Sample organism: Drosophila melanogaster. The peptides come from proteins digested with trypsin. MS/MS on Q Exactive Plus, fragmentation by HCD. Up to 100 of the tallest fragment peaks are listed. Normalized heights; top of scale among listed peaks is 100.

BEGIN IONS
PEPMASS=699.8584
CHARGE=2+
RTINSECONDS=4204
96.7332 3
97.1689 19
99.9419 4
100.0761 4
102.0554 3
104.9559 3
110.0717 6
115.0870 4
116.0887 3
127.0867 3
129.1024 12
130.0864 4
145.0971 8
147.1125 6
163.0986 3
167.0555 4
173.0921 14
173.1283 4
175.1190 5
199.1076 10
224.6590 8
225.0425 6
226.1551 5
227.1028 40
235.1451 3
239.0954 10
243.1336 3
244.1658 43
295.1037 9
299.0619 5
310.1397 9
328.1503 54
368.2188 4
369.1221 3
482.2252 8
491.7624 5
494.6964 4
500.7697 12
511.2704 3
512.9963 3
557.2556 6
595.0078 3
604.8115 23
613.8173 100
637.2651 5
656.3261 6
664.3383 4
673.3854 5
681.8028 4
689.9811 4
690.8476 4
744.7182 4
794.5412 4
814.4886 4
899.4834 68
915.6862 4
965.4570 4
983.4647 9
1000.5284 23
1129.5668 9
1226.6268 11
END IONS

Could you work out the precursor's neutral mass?
1397.702 Da, calculated as (m/z − 1.00728) × 2.

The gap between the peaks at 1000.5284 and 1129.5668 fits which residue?
The gap comes to 129.0384. The residue that fits is glutamate (E), residue mass 129.0426.

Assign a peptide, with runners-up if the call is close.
{"ATPETPETSAAVPK": 0.99}

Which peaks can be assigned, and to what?
147.1125 y1
244.1658 y2
673.3854 y7
899.4834 y9
1000.5284 y10
500.7697 y10^2
1129.5668 y11
1226.6268 y12
613.8173 y12^2
664.3383 y13^2
173.0921 b2
129.1024 y1-18
130.0864 y1-17
226.1551 y2-18
491.7624 y10-18^2
604.8115 y12-18^2
482.2252 b5-18
145.0971 a2
690.8476 p-18^2
199.1076 TP internal
227.1028 PE internal
310.1397 TPE-18 internal
328.1503 TPE internal
557.2556 PETSAA internal
102.0554 imm(E)

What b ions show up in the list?
b2.

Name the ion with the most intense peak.
m/z 613.8173 corresponds to y12^2, i.e. the last 12 residues (PETPETSAAVPK), charge 2+.

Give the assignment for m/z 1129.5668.
Peak m/z 1129.5668 -> y11: the last 11 residues (ETPETSAAVPK), charge 1+.